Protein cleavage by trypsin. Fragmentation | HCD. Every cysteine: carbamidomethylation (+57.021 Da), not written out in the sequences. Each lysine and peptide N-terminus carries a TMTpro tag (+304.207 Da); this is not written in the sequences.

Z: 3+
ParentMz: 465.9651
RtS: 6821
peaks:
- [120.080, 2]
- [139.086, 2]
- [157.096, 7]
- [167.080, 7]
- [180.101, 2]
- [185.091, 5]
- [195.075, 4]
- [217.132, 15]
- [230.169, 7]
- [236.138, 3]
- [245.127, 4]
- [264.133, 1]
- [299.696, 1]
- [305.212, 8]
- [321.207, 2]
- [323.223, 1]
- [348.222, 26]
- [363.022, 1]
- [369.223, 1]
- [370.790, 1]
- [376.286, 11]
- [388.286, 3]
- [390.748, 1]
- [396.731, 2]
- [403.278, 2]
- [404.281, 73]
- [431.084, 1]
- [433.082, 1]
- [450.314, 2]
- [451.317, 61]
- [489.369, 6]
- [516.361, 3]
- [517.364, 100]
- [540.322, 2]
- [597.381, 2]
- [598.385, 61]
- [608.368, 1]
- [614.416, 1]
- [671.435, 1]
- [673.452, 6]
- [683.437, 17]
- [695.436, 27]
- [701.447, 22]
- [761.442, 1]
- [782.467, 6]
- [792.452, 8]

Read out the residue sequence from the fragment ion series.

The neutral mass of the precursor (m/z 465.9651, 3+) is 1394.873 Da.

From the C-terminus, the y series, with water plus one proton (19.018) as its origin:
y1 451.317: +432.299 = K(+304.21)
y2 598.385: +147.068 = F
y3 695.436: +97.051 = P
y4 782.467: +87.031 = S
Going from the last y ion to the whole peptide (MH+): 613.41 = an unread stretch

The b series goes from the N-terminus, and its starting value is a proton (1.007):
b1 404.281: +403.274 = V with the terminal +304.21
b2 517.364: +113.083 = L/I
b3 614.416: +97.052 = P
b4 701.447: +87.031 = S
Gap from the last b ion to MH+ - H2O: 676.42 = an unread stretch

The peptide VIPSPFK is the match, with a theoretical mass of 1394.878 Da. These steps cannot tell L from I.

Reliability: 0.98
Marked peaks:
imm(F)	120.08
PS-CO internal	157.10
PS-H2O internal	167.08
PS internal	185.09
PF-CO internal	217.13
PF internal	245.13
y2^2	299.70
whole tag	305.21
y3^2	348.22
a1	376.29
b1	404.28
y1	451.32
a2	489.37
b2	517.36
y2	598.39
b3	614.42
a4	673.45
b4-H2O	683.44
y3	695.44
b4	701.45
y4	782.47